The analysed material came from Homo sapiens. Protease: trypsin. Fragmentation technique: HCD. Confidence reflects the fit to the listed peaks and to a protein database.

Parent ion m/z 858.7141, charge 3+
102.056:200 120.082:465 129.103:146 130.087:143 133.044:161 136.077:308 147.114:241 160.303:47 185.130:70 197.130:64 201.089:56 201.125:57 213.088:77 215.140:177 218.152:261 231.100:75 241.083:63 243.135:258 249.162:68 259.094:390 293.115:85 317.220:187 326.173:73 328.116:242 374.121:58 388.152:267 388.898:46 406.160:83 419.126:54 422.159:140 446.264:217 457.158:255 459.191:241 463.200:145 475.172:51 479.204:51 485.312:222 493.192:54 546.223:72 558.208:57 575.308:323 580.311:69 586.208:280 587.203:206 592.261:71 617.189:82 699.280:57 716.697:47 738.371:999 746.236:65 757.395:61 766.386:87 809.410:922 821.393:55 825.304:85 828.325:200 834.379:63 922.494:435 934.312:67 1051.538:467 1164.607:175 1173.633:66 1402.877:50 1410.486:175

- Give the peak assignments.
  102.056: a1, 120.082: Imm-F, 129.103: y1-H2O, 130.087: y1-NH3, 133.044: Imm-C(cam), 136.077: Imm-Y, 147.114: y1, 185.130: int. LA, 201.125: y2-NH3, 213.088: int. PD, 215.140: int. EI-CO, 218.152: y2, 231.100: a2, 241.083: b2-H2O, 243.135: int. EI, 259.094: b2, 293.115: int. YE, 317.220: y3, 328.116: int. PDD, 374.121: int. DEE, 388.152: b3-H2O, 406.160: b3, 422.159: int. YEQ[Deamidated], 446.264: y4, 457.158: int. PDDE, 459.191: b4-H2O, 546.223: b5-H2O, 575.308: y5, 738.371: y6, 809.410: y7, 922.494: y8, 1051.538: y9

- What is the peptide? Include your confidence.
  EEFASTC[Carbamidomethyl]PDDEEIELAYEQ[Deamidated]VAK
Reliability: secure, 99%
Alternatives: none close